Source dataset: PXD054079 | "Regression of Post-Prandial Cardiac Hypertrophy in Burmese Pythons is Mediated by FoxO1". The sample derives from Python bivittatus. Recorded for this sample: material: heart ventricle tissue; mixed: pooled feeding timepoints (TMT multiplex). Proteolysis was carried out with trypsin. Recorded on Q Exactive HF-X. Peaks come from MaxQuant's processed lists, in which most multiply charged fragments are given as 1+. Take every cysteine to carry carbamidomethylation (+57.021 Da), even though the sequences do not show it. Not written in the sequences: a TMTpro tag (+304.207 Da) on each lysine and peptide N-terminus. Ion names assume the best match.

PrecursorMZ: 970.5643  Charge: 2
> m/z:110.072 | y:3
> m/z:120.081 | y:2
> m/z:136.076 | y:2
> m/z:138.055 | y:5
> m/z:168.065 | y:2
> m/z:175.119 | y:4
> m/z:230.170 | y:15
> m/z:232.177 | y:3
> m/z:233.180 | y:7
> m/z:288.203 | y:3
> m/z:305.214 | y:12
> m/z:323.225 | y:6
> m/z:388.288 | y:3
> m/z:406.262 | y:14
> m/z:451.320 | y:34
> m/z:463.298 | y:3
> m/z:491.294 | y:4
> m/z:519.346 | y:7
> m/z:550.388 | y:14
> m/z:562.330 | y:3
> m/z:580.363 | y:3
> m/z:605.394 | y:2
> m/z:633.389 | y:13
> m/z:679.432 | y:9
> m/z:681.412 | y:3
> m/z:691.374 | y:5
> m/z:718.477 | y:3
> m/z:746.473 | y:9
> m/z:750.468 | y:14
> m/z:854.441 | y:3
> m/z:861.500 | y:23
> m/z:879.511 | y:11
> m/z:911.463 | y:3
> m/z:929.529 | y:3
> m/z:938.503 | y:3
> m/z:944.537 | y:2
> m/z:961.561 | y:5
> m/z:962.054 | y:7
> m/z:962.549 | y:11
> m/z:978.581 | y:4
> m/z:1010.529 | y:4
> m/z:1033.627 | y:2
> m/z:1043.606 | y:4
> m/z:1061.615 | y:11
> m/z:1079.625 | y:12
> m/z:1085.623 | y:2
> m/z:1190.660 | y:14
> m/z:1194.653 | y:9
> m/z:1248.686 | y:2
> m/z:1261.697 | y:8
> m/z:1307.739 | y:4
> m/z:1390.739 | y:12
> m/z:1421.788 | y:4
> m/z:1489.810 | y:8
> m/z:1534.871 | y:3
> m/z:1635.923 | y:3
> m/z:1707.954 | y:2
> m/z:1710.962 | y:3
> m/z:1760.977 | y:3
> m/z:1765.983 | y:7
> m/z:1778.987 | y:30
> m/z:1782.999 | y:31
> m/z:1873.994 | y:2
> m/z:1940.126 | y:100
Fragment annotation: 451.320: y1 +K, 550.388: y2 +V, 679.432: y3 +E, 750.468: y4 +A, 879.511: y5 +E, 978.581: y6 +V, 1079.625: y7 +T, 1194.653: y8 +D, 1307.739: y9 +L, 1421.788: y10 +N, 1534.871: y11 +L, 406.262: b1 +T, 519.346: b2 +L, 633.389: b3 +N, 746.473: b4 +L, 861.500: b5 +D, 962.549: b6 +T, 1061.615: b7 +V, 1190.660: b8 +E, 1261.697: b9 +A, 1390.739: b10 +E, 1489.810: b11 +V, 944.537: b6-H2O, 1043.606: b7-H2O, 605.394: a3, 718.477: a4, 1033.627: a7, 961.561: p-H2O++, 962.054: p-NH3++, 1940.126: p, 305.214: whole tag
What it could be:
#1 TLNLDTVEAEVK 99%
Modifications: only the fixed ones
Calculated mass: 1939.1123 Da
Cleavages seen: 11 of 11
Protein: Rab3 GTPase-activating protein non-catalytic subunit (RAB3GAP2, A0A9F5IRE1)
Protein's organism: Python bivittatus
Precursor neutral mass: 1939.114 Da